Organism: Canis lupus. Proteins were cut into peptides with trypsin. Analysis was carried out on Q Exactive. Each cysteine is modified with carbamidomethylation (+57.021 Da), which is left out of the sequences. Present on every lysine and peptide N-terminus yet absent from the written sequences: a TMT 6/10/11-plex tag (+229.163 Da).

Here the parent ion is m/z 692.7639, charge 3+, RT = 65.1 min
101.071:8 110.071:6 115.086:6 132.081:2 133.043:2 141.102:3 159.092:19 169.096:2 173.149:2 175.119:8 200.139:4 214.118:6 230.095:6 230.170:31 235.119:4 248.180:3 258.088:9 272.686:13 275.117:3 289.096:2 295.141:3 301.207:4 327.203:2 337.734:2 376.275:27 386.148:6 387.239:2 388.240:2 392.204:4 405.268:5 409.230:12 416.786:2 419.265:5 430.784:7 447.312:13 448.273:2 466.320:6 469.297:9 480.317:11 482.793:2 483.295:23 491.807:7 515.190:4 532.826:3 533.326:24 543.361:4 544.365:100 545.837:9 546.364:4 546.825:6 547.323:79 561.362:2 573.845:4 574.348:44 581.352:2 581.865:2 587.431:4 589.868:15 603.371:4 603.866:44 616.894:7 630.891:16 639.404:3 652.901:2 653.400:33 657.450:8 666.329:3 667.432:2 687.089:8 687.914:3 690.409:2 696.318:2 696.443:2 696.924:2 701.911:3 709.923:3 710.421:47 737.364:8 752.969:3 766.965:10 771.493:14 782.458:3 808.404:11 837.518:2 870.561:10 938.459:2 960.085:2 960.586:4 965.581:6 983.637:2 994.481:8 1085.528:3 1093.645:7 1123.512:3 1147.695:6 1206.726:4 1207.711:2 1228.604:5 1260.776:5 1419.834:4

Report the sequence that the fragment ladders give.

Charge 3+ and m/z 692.7639 put the neutral mass of the precursor at 2075.270 Da.

Take water plus a proton (19.018) as the start and read the y series from the C-terminus:
y1 376.275: +357.257 = K(+229.16)
y2 447.312: +71.037 = A
y3 544.365: +97.053 = P
y4 657.450: +113.085 = L/I
y5 771.493: +114.043 = N
y6 870.561: +99.068 = V
y7 983.637: +113.076 = L/I
MH+ exceeds the last y ion by 1092.64, corresponding to residues not identified by this step

The b series is read from the N-terminus and starts from a proton (1.007):
b1 587.431: +586.424 = K(+229.16) with the terminal +229.16
b3 837.518: +250.087 = maybe S + Y; order not shown
b4 965.581: +128.063 = Q
b5 1093.645: +128.064 = Q
b6 1206.726: +113.081 = L/I
b8 1419.834: +213.108 = maybe G + R, or N + V; order not shown

The steps fix K(250.087 Da)QQLVNLPAK, where a mass stands for residues that they leave open. Any L could be I.

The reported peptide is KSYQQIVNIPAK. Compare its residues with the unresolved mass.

SY accounts for the 250.087 gap (calc. 250.095).
Calculated mass 2075.271 Da; observed 2075.270 Da.

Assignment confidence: 99%
Fragment ions: y3 at 544.365; b5^2 at 547.323; b8^2 at 710.421; b6^2 at 603.866; b7^2 at 653.400; tag ion at 230.170; y1 at 376.275; b4^2 at 483.295; y5 at 771.493; y2 at 447.312; y3^2 at 272.686; y6 at 870.561; b9^2 at 766.965; Imm-Q at 101.071; parent-NH3^3 at 687.089; y4 at 657.450; b5 at 1093.645; b4 at 965.581; VN internal at 214.118; b3^2 at 419.265; b1 at 587.431; b8 at 1419.834; b6 at 1206.726; y10^2 at 701.911; PA-CO internal at 141.102; b2^2 at 337.734; b3 at 837.518; y7 at 983.637; IVN internal at 327.203; PA internal at 169.096